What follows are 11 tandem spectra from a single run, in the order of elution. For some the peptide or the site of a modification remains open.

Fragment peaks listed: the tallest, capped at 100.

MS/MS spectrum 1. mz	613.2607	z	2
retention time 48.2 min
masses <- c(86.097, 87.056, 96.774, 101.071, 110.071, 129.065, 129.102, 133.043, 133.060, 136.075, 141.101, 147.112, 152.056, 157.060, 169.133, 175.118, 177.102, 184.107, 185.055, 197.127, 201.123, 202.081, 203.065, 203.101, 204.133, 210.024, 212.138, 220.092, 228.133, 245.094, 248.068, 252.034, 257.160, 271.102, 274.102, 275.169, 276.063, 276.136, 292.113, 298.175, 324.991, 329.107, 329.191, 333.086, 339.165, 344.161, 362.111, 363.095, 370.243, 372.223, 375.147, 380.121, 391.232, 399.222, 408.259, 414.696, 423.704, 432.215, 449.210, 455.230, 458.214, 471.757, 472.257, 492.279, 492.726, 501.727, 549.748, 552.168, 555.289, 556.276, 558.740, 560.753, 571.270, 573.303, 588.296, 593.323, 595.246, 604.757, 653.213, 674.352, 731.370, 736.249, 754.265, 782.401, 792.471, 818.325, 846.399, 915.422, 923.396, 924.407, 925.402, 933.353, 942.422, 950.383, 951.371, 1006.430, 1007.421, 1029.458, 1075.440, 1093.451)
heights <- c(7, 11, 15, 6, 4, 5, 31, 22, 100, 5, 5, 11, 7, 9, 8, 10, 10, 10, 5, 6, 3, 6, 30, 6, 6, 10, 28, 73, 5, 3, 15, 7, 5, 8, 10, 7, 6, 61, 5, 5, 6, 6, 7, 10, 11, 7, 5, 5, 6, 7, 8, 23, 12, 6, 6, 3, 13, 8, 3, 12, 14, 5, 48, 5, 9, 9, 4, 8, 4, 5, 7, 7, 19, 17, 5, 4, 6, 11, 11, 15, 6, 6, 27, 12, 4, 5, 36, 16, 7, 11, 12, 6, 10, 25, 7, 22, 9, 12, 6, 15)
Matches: {"KM(+15.99)PVTTGDC(+57.02)SN": "almost certain"}
Theoretical neutral mass: 1224.5115 Da
Matched intensity: 65%
Bonds covered: 8 of 10
Annotated peaks: 133.060: y1 | 220.092: y2 | 380.121: y3 | 552.168: y5 | 653.213: y6 | 754.265: y7 | 950.383: y9 | 276.136: b2 | 472.257: b4 | 573.303: b5 | 674.352: b6 | 731.370: b7 | 846.399: b8 | 423.704: b8^2 | 1006.430: b9 | 1093.451: b10 | 202.081: y2-18 | 203.065: y2-17 | 362.111: y3-18 | 363.095: y3-17 | 736.249: y7-18 | 933.353: y9-17 | 212.138: b2-64 | 408.259: b4-64 | 455.230: b4-17 | 555.289: b5-18 | 556.276: b5-17 | 782.401: b8-64 | 414.696: b8-18^2 | 1029.458: b10-64 | 1075.440: b10-18 | 169.133: internal PV-28 | 197.127: internal PV | 201.123: internal VT | 203.101: internal TT | 245.094: internal M(+15.99)P | 248.068: internal C(+57.02)S | 274.102: internal TGD | 276.063: internal DC(+57.02) | 298.175: internal PVT | 333.086: internal GDC(+57.02) | 344.161: internal M(+15.99)PV | 375.147: internal TTGD | 399.222: internal PVTT | 571.270: internal PVTTGD | 87.056: immonium N | 133.043: immonium C(cam)

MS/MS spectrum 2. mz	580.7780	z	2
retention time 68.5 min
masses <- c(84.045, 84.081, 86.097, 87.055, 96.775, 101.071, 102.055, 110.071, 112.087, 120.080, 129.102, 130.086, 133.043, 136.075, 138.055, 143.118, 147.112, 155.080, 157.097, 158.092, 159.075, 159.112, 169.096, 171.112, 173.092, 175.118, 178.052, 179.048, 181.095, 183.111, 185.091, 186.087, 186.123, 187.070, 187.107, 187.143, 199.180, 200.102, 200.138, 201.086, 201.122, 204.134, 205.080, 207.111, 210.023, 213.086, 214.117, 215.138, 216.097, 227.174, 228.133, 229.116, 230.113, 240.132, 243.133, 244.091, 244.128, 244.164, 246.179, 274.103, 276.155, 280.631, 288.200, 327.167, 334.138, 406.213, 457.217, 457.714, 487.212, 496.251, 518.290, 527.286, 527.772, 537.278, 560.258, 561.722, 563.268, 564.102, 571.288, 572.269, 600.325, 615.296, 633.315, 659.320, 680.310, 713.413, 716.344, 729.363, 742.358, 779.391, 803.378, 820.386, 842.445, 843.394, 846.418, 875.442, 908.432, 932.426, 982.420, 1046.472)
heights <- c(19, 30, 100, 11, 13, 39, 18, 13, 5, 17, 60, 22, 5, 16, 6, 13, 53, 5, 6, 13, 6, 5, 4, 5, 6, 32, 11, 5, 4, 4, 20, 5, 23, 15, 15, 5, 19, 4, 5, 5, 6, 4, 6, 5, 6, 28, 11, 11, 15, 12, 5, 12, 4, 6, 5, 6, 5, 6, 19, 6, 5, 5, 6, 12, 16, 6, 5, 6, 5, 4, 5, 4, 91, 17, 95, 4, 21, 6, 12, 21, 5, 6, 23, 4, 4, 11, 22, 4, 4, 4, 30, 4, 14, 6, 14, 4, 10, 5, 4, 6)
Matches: {"IDQSGVPC(+57.02)QR selected as M+1": "almost certain"}
Theoretical neutral mass: 1158.5452 Da
Matched intensity: 29%
Bonds covered: 7 of 9
Annotated peaks: 175.118: y1 | 560.258: y4 | 659.320: y5 | 716.344: y6 | 803.378: y7 | 1046.472: y9 | 229.116: b2 | 158.092: y1-17 | 457.217: y8-18^2 | 457.714: y8-17^2 | 201.122: a2 | 244.128: internal SGV | 84.045: immonium Q-17 | 86.097: immonium L/I | 101.071: immonium Q | 112.087: immonium R-17 | 133.043: immonium C(cam)

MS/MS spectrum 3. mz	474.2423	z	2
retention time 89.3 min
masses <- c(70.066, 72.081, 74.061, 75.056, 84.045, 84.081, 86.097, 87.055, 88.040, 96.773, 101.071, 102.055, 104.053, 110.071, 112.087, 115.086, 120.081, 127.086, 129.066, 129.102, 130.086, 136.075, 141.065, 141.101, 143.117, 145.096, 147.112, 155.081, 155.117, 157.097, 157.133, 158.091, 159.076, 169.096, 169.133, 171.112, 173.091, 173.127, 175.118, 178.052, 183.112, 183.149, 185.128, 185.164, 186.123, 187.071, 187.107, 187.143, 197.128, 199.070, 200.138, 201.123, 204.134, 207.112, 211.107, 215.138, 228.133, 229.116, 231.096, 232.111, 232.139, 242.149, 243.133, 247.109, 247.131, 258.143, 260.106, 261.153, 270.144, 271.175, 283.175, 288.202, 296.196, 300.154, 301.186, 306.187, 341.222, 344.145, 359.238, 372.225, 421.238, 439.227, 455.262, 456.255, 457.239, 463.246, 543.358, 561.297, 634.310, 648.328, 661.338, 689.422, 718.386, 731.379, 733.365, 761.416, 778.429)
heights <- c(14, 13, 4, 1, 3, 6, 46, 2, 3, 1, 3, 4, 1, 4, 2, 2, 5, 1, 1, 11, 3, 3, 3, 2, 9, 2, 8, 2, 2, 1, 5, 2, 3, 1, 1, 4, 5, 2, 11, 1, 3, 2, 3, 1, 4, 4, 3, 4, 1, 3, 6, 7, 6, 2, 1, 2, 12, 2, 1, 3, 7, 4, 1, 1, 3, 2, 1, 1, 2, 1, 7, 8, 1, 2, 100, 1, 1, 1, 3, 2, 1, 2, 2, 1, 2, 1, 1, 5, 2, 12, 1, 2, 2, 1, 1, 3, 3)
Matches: {"ADLSGTDLR": "about even"}
Annotated peaks: 175.118: y1 | 288.202: y2 | 561.297: y5 | 648.328: y6 | 761.416: y7 | 187.071: b2 | 300.154: b3 | 158.091: y1-17 | 271.175: y2-17 | 159.076: a2 | 258.143: internal LSG | 74.061: immonium T | 86.097: immonium L/I | 88.040: immonium D | 112.087: immonium R-17

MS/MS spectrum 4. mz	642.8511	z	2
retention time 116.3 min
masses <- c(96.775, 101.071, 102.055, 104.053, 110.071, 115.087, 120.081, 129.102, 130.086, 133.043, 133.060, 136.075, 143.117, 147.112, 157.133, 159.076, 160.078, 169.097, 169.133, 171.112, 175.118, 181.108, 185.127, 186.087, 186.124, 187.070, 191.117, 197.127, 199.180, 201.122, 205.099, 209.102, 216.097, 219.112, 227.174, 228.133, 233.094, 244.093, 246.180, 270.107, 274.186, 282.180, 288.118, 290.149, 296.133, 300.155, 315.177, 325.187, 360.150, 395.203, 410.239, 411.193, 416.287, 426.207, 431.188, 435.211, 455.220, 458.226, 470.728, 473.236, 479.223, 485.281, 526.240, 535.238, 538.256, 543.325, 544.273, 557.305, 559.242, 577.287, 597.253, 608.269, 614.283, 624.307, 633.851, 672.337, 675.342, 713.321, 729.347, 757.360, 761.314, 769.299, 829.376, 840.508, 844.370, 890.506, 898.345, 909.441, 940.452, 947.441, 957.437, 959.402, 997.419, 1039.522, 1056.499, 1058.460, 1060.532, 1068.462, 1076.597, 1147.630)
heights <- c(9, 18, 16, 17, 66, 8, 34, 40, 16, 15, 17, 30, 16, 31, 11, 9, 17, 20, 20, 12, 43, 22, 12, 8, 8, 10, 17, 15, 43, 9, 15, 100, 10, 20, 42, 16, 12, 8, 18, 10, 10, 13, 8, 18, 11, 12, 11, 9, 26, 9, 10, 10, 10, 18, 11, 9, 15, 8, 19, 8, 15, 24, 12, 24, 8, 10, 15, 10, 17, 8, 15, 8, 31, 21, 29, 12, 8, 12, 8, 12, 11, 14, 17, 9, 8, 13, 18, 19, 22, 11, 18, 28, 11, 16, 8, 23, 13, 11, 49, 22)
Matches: {"HASVMITEAVVK": "almost certain"}
Theoretical neutral mass: 1283.6908 Da
Matched intensity: 34%
Bonds covered: 9 of 11
Annotated peaks: 147.112: y1 | 246.180: y2 | 416.287: y4 | 890.506: y8 | 1076.597: y10 | 1147.630: y11 | 209.102: b2 | 296.133: b3 | 395.203: b4 | 526.240: b5 | 435.211: b8^2 | 940.452: b9 | 470.728: b9^2 | 1039.522: b10 | 129.102: y1-18 | 130.086: y1-17 | 315.177: y6-17^2 | 426.207: b8-18^2 | 181.108: a2 | 633.851: precursor-18^2 | 300.155: internal EAV | 102.055: immonium E | 104.053: immonium M | 110.071: immonium H

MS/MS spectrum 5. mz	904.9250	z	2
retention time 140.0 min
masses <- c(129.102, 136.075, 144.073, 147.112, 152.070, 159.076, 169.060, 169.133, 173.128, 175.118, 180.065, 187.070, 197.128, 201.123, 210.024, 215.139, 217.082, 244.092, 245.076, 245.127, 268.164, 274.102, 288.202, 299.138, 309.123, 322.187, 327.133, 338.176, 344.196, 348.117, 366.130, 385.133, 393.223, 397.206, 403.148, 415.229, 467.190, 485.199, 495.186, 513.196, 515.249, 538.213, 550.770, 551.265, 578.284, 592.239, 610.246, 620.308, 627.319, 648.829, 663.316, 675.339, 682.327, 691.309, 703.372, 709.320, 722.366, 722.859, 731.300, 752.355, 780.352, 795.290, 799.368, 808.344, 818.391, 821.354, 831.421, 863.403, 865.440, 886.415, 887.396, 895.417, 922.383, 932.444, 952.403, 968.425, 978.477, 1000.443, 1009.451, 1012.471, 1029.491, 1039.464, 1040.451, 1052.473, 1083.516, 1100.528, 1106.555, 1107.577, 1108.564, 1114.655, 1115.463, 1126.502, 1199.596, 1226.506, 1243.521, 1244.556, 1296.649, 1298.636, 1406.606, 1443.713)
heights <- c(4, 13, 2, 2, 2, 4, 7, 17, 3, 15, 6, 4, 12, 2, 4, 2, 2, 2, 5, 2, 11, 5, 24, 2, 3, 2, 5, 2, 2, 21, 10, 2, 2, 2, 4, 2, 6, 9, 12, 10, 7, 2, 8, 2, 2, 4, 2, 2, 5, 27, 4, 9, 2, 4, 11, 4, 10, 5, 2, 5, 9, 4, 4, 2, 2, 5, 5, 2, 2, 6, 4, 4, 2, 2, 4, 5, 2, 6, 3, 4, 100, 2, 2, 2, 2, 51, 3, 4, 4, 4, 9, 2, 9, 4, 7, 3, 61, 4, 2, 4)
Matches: none found

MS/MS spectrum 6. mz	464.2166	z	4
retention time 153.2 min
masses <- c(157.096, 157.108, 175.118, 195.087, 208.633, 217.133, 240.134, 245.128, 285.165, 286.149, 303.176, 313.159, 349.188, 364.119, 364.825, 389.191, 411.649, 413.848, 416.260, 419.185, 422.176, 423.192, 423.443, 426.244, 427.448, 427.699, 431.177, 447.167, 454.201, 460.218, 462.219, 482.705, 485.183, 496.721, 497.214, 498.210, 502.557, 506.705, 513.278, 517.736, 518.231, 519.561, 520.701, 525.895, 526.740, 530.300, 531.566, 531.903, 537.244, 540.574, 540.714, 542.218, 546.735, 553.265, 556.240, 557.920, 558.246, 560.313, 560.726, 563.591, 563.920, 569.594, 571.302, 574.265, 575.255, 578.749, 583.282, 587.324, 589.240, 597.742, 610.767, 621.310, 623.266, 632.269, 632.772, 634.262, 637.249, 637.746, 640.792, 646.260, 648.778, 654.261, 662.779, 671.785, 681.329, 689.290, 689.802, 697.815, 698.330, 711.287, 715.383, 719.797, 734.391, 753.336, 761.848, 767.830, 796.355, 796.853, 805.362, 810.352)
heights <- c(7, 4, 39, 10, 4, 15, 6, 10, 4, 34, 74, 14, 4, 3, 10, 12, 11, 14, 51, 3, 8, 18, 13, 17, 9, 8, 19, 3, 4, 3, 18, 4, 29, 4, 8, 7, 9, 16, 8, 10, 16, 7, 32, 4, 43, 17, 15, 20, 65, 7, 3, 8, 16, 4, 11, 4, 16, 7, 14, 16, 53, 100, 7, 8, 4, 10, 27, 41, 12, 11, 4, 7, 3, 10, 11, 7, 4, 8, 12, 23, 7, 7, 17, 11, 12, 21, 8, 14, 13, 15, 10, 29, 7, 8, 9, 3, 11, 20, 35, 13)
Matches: {"FPSQNDLEAVQGNIQR and a calcium ion in place of two protons (+37.947 Da), position not fixed by the fragments": "highly likely"}
Annotated peaks: 175.118: y1 | 303.176: y2 | 416.260: y3 | 208.633: y3^2 | 530.300: y4 | 587.324: y5 | 715.383: y6 | 526.740: y9^2 | 583.282: y10^2 | 640.792: y11^2 | 697.815: y12^2 | 761.848: y13^2 | 805.362: y14^2 | 427.448: y15^4 | 245.128: b2 | 460.218: b4 | 574.265: b5 | 689.290: b6 | 157.108: y1-18 | 285.165: y2-18 | 286.149: y2-17 | 513.278: y4-17 | 517.736: y9-18^2 | 518.231: y9-17^2 | 753.336: y13-17^2 | 796.355: y14-18^2 | 796.853: y14-17^2 | 217.133: a2 | 542.218: internal PSQND | 427.699: y15^4 M+1

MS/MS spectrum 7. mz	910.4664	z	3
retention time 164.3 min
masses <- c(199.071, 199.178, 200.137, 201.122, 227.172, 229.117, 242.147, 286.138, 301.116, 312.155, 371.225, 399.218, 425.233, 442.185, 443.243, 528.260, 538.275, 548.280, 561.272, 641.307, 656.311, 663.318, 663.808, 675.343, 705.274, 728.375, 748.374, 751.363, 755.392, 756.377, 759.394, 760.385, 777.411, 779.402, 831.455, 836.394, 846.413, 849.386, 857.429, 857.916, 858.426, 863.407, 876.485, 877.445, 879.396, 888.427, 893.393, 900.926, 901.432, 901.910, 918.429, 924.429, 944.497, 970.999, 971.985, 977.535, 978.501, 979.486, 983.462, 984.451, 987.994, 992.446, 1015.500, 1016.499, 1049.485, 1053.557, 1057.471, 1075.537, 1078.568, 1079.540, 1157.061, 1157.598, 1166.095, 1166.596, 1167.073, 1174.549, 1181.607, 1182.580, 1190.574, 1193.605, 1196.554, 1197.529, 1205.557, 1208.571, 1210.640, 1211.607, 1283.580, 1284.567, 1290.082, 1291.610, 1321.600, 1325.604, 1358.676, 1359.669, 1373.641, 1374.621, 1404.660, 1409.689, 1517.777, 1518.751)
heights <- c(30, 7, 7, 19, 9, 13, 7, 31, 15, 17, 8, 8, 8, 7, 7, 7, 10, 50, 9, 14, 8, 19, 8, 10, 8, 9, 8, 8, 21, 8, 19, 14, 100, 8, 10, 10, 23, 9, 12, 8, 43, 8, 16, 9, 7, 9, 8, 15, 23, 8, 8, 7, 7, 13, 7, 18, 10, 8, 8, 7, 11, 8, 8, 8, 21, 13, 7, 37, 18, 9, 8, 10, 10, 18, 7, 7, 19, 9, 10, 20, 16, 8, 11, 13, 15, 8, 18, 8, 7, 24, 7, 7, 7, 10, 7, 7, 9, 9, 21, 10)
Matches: {"DLGIEQVKPETPTQDTTVPAYLE(+57.02)K": "less likely", "DLGIEQVKPETPTQDTTVPAYLEK(+57.02)": "less likely"}
Annotated peaks (first sequence): 777.411: y6 | 876.485: y7 | 977.535: y8 | 1078.568: y9 | 1193.605: y10 | 760.385: y13^2 | 987.994: y17^2 | 1166.095: y20^2 | 229.117: b2 | 286.138: b3 | 399.218: b4 | 528.260: b5 | 755.392: b7 | 1210.640: b11 | 759.394: y6-18 | 979.486: y17-17^2 | 1157.061: y20-18^2 | 1157.598: y20-17^2 | 1518.751: b14-18 | 1016.499: b19-18^2 | 201.122: a2 | 371.225: a4 | 1166.596: y20^2 M+1

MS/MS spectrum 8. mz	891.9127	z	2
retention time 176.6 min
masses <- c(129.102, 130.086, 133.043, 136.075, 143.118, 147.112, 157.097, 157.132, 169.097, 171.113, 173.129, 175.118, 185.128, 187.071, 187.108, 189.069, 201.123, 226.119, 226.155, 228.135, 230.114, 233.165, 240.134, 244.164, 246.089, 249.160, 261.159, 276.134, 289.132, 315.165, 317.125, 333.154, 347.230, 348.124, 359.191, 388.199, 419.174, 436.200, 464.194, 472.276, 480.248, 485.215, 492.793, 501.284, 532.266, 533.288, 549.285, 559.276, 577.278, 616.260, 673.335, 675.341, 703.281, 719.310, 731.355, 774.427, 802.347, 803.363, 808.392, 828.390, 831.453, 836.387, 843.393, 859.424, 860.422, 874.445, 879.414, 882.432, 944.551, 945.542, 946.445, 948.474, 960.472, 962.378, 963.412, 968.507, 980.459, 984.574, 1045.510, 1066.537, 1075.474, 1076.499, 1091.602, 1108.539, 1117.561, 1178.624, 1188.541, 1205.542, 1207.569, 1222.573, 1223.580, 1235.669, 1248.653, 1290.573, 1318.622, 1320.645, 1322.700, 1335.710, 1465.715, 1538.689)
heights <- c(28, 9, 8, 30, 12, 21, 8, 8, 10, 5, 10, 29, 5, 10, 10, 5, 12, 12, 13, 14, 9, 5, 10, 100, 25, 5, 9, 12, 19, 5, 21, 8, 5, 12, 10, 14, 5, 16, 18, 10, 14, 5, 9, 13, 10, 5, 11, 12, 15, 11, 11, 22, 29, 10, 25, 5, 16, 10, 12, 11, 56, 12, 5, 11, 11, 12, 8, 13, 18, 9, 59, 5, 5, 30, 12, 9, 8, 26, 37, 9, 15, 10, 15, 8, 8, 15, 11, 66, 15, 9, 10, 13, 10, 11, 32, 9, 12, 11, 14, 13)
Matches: {"GMGAFLC(+57.02)VSQGSDLDPK selected as M+1": "almost certain"}
Theoretical neutral mass: 1780.8124 Da
Matched intensity: 42%
Bonds covered: 13 of 16
Annotated peaks: 147.112: y1 | 244.164: y2 | 359.191: y3 | 472.276: y4 | 731.355: y7 | 859.424: y8 | 946.445: y9 | 1045.510: y10 | 1205.542: y11 | 1318.622: y12 | 1465.715: y13 | 189.069: b2 | 246.089: b3 | 317.125: b4 | 464.194: b5 | 577.278: b6 | 836.387: b8 | 129.102: y1-18 | 130.086: y1-17 | 226.155: y2-18 | 559.276: b6-18 | 289.132: a4 | 436.200: a5 | 549.285: a6 | 276.134: internal GAF | 315.165: internal VSQ | 133.043: immonium C(cam) | 860.422: y8 M+1

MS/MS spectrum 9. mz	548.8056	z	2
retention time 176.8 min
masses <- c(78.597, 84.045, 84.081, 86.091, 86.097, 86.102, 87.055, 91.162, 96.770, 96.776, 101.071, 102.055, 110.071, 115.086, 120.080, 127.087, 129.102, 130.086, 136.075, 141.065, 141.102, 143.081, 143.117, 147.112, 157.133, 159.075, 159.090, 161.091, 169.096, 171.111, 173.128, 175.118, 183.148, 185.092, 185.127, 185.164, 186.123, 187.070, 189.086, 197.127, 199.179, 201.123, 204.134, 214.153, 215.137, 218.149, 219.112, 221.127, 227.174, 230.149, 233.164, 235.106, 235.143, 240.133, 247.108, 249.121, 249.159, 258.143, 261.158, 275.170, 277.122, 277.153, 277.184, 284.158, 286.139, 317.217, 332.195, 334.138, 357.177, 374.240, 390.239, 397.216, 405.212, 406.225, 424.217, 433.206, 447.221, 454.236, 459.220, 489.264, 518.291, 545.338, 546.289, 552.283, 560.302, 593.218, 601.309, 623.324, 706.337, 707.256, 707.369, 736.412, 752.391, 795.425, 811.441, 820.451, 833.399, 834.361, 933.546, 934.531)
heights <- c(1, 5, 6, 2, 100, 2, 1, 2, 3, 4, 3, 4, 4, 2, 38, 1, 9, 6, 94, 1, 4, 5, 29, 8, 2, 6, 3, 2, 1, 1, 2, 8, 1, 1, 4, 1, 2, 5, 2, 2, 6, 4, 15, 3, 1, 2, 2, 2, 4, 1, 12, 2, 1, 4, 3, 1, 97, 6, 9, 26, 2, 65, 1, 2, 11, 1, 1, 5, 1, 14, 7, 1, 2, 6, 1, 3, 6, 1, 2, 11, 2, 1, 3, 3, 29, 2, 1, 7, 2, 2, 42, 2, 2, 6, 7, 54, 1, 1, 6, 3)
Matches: {"YLLFADVAK(+57.02)": "about even", "YLLFAD(+57.02)VAK": "less likely"}
Annotated peaks (first sequence): 204.134: y1 | 275.170: y2 | 374.240: y3 | 489.264: y4 | 560.302: y5 | 707.369: y6 | 820.451: y7 | 933.546: y8 | 277.153: b2 | 390.239: b3 | 186.123: y1-18 | 258.143: y2-17 | 249.159: a2 | 143.117: internal VA-28 | 159.075: internal AD-28 | 171.111: internal VA | 187.070: internal AD | 199.179: internal LL-28 | 219.112: internal FA | 227.174: internal LL | 233.164: internal LF-28 | 261.158: internal LF | 286.139: internal ADV | 332.195: internal LFA | 334.138: internal FAD | 357.177: internal ADVA | 433.206: internal FADV | 447.221: internal LFAD | 86.097: immonium L/I | 120.080: immonium F | 136.075: immonium Y

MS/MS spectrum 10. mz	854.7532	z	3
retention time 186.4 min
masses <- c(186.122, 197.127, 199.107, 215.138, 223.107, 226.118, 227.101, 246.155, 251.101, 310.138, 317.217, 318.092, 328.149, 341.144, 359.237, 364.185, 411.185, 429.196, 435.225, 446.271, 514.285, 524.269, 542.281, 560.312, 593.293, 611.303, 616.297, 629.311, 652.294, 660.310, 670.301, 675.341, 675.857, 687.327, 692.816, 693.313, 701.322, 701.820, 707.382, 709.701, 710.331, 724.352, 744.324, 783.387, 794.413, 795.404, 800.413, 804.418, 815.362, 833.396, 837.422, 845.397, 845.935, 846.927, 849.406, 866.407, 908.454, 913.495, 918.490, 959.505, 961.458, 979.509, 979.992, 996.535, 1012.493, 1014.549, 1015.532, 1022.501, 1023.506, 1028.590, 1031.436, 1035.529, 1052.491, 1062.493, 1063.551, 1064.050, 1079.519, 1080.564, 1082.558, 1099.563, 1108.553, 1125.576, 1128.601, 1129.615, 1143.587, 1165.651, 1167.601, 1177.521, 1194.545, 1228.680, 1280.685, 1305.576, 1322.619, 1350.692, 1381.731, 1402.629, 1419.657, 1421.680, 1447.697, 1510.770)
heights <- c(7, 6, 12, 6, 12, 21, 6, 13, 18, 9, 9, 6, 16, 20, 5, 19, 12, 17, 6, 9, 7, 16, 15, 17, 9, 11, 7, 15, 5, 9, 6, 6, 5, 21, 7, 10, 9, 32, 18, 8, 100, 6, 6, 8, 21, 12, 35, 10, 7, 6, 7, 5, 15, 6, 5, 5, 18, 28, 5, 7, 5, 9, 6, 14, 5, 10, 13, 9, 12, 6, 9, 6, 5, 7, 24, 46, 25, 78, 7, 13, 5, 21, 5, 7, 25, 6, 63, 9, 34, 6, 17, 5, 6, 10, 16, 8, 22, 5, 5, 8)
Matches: {"DSDLK(+57.02)ALLTEPQDGNNSFNSLAR": "more likely than not"}
Annotated peaks: 246.155: y2 | 359.237: y3 | 446.271: y4 | 560.312: y5 | 707.382: y6 | 794.413: y7 | 908.454: y8 | 1022.501: y9 | 1079.519: y10 | 1194.545: y11 | 1419.657: y13 | 710.331: y13^2 | 318.092: b3 | 616.297: b5 | 687.327: b6 | 800.413: b7 | 913.495: b8 | 1014.549: b9 | 1143.587: b10 | 1062.493: y10-17 | 1177.521: y11-17 | 1305.576: y12-17 | 1402.629: y13-17 | 701.322: y13-18^2 | 701.820: y13-17^2 | 670.301: b6-17 | 783.387: b7-17 | 996.535: b9-18 | 1125.576: b10-18 | 1350.692: b12-18 | 197.127: internal LT-18 | 199.107: internal EP-28 | 215.138: internal LT | 226.118: internal PQ | 227.101: internal EP | 310.138: internal TEP-18 | 328.149: internal TEP | 341.144: internal PQD

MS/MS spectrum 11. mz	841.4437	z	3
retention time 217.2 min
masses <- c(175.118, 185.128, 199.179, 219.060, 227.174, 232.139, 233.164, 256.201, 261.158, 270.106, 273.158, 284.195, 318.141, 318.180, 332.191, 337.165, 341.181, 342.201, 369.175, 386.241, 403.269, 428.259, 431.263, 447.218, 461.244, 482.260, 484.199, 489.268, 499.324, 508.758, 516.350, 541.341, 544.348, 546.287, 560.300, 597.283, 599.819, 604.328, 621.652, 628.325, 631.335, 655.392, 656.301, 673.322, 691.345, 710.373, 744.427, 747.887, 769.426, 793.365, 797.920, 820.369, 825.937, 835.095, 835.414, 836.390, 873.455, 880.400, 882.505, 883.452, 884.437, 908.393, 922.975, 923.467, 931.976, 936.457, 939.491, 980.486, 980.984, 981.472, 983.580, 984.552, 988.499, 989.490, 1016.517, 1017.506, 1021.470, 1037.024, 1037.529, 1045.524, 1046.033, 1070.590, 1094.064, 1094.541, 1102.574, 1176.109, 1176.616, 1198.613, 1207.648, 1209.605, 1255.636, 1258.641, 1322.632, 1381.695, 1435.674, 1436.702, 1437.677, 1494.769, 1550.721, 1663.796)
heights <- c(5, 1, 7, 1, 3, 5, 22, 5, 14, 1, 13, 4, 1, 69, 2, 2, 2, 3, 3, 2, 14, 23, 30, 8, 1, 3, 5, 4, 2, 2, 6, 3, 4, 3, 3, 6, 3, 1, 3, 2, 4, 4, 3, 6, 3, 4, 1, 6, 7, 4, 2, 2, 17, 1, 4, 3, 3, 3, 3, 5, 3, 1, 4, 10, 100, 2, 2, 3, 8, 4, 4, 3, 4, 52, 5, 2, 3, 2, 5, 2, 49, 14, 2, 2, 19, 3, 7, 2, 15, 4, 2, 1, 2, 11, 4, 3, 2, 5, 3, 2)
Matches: none found

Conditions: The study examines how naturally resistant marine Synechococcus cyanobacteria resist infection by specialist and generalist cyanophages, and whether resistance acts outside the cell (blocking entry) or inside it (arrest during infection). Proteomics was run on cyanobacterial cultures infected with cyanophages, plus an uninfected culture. Sample conditions: organism: Synechococcus; treatment: cyanophage infection. The protease here was trypsin. Setup: Q Exactive, HCD.